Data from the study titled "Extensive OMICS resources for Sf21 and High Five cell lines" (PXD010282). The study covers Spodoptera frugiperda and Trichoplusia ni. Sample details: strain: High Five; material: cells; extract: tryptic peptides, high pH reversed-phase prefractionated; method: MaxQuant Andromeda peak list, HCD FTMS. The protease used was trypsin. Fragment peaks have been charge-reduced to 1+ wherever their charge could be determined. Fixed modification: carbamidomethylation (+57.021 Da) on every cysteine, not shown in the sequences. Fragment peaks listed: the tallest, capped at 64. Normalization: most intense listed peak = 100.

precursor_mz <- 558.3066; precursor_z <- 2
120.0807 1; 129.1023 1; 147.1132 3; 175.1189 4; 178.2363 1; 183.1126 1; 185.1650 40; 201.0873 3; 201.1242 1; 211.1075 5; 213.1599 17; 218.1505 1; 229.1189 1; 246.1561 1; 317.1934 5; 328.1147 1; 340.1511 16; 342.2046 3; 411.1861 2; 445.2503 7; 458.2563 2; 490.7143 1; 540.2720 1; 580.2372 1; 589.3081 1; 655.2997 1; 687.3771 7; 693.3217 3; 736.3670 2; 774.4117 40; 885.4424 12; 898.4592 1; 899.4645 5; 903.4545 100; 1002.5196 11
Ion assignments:
y1: 175.1189
y2: 246.1561
y3: 317.1934
y4: 445.2503
y6: 687.3771
y7: 774.4117
y8: 903.4545
y9: 1002.5196
b2: 213.1599
b3: 342.2046
y8-H2O: 885.4424
b5-H2O: 540.2720
a2: 185.1650
int VE-CO: 201.1242
int VE-H2O: 211.1075
int VE: 229.1189
Ranked matches:
1. LVESELQAAR (confidence 99%)
PTMs: none; Formula: C47H82N14O17; Error: +0.4 ppm; Matched intensity: 84%; Bonds covered: 8 of 9; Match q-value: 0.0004; From protein: Transcription termination factor 2 (LOC113504924, A0A7E5WR48); Location: 1058-1067; Protein's organism: Trichoplusia ni; Measured neutral mass: 1114.599 Da; Order taken from the database: E5-L6